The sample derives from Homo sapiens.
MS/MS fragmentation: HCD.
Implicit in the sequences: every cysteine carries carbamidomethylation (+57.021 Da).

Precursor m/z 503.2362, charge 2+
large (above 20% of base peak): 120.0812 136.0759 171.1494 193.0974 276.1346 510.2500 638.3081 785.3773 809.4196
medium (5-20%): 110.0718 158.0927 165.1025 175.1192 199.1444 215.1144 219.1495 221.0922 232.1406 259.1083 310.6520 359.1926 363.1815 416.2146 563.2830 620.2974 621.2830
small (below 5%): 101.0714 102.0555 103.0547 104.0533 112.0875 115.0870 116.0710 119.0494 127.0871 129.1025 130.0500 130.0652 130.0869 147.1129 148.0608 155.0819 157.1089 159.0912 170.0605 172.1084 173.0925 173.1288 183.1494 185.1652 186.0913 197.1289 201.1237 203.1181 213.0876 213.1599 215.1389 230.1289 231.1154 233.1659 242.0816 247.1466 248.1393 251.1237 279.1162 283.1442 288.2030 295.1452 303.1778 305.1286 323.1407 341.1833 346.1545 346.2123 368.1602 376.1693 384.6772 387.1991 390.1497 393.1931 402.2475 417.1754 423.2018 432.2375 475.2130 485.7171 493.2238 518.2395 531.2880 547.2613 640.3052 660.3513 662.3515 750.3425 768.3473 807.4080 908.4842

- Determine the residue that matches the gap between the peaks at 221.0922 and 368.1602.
  The peaks are 147.0680 apart, matching phenylalanine (F) with residue mass 147.0684.

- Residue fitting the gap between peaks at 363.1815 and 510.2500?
  The gap comes to 147.0685. The residue that fits is phenylalanine (F), residue mass 147.0684.

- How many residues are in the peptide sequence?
  Its length is 8 residues.

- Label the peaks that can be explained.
  y1 (175.1192), y2 (232.1406), y3 (363.1815), y4 (510.2500), y5 (638.3081), y6 (785.3773), y6^2+ (393.1931), b2 (221.0922), b3 (368.1602), y1-H2O (157.1089), y1-NH3 (158.0927), y2-NH3 (215.1144), y3-NH3 (346.1545), y4-NH3 (493.2238), y5-NH3 (621.2830), y6-NH3 (768.3473), y6-NH3^2+ (384.6772), a2 (193.0974), int(FQ-CO) (248.1393), int(FM-CO) (251.1237), int(FQ) (276.1346), int(FM) (279.1162), int(FQF) (423.2018), Q immonium (101.0714), M immonium (104.0533), R-NH3 immonium (112.0875), F immonium (120.0812), Y immonium (136.0759)

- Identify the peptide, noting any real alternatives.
  GYFQFMGR
ID confidence: confident
Next best: none

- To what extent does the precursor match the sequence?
  Compared with the calculated m/z (503.2342), the error amounts to +4.0 ppm.